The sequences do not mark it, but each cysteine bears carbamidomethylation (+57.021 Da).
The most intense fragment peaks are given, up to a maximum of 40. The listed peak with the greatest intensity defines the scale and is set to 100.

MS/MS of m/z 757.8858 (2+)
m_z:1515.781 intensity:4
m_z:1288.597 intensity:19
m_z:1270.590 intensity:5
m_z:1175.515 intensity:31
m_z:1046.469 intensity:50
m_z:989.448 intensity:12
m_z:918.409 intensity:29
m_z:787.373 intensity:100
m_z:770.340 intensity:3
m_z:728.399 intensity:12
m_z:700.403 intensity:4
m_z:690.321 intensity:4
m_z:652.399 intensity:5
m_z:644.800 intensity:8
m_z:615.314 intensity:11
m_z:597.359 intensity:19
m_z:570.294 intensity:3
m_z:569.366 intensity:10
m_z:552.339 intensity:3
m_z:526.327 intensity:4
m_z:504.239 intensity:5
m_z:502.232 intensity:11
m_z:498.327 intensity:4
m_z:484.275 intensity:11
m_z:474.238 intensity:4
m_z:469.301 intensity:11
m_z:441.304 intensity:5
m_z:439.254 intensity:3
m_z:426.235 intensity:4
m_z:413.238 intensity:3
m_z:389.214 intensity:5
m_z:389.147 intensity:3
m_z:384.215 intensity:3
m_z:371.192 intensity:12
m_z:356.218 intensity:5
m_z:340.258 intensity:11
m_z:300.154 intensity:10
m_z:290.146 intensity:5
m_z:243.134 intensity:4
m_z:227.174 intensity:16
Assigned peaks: [(787.37, "y6"), (1046.47, "y9"), (1175.52, "y10"), (918.41, "y7"), (597.36, "b6"), (1288.60, "y11"), (227.17, "b2"), (989.45, "y8"), (728.40, "b7"), (371.19, "int LEGA"), (340.26, "b3"), (469.30, "b4"), (300.15, "int LEG"), (569.37, "a6"), (644.80, "y11++"), (389.21, "y3"), (504.24, "y4"), (1270.59, "y11-H2O"), (441.30, "a4"), (290.15, "y2"), (356.22, "int ILE"), (526.33, "b5"), (700.40, "a7"), (690.32, "y5"), (498.33, "a5"), (243.13, "int LE"), (770.34, "y6-NH3"), (413.24, "int ILEG"), (389.15, "int EGAM")]
Top hit: LILEGAMPWDVDR (99%)
Molecular formula: C68H107N17O20S
Calculated monoisotopic mass: 1513.7599 Da
Intensity explained: 87%
Taxon: Caulobacter vibrioides
Stretches of unproven order: D12-R13

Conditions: Biological source: Caulobacter vibrioides NA1000. Conditions of this sample: strain: NA1000; material: whole cells. Digested with trypsin. Acquisition was done on timsTOF Pro.